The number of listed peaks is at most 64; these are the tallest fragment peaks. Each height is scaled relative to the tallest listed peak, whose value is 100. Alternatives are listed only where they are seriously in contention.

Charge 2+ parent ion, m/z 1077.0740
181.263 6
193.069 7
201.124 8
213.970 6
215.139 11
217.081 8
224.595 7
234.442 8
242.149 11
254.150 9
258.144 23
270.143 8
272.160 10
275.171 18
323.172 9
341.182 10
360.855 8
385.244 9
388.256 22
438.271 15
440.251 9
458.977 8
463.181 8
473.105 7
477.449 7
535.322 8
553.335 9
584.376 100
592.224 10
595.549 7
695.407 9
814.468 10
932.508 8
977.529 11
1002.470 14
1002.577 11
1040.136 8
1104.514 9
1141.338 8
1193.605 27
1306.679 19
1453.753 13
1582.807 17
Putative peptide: LGLTSVEFISEYTEPVIQK (fairly high)
PTMs: none
Mass error: +1.4 ppm
Share of listed intensity explained: 65%
Backbone bonds with an ion: 10 of 18
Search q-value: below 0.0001
Residues whose order the peaks leave open: L1-T4, S5-V6, S10-E11, T13-E14, P15-V16, Q18-K19
Assigned peaks: y5+ (584.376), y10+ (1193.605), y2-NH3+ (258.144), y3+ (388.256), y11+ (1306.679), y2+ (275.171), y13+ (1582.807), internal PVIQ (438.271), y12+ (1453.753), internal LT (215.139), y8+ (977.529), internal IQ (242.149), y7+ (814.468), internal GLT (272.160), y6-H2O+ (695.407), b4+ (385.244), b6-H2O+ (553.335), internal GLT-H2O (254.150), internal IS (201.124), internal SE (217.081)

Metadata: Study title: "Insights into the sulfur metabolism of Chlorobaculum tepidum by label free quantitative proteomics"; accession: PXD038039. The sample originates from Chlorobaculum tepidum TLS. Conditions of this sample: material: whole cell lysate; time: 20 hours post incubation. Cleaved with trypsin. MS/MS fragmentation: HCD.